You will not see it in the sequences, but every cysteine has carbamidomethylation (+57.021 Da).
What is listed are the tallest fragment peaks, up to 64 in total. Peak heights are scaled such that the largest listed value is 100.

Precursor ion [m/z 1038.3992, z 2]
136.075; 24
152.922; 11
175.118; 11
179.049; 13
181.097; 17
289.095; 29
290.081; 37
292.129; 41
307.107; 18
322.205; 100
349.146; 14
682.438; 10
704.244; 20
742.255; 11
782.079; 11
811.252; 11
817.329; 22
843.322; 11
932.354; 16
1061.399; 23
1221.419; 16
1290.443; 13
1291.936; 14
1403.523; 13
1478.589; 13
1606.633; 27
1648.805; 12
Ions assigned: 179.049 y1 +C, 307.107 y2 +Q, 292.129 b2 +YQ, 704.244 b5 +CHD, 817.329 b6 +I, 932.354 b7 +D, 1061.399 b8 +E, 1221.419 b9 +C, 1606.633 b13, 289.095 y2-H2O, 290.081 y2-NH3, 1290.443 b10-H2O, 1403.523 b11-H2O, 136.075 Y immonium
Call: YQCHDIDECSLGQYQC (99%)
Formula: C84H122N24O32S3; Monoisotopic mass: 2074.7819 Da; Precursor error: +0.9 ppm; Cleavages seen: 9 of 15; Species: Homo sapiens; Observed mass: 2074.784 Da

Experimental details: Sampled organism(s): Homo sapiens. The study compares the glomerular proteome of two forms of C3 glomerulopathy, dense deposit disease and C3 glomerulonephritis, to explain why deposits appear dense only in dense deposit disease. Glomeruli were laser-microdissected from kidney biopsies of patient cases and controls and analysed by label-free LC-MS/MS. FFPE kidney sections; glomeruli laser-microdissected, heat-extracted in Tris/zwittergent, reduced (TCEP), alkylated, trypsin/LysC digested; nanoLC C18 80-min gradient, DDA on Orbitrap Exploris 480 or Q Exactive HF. Sample conditions: material: laser-microdissected glomeruli (FFPE kidney biopsy). Proteins were cut into peptides with trypsin.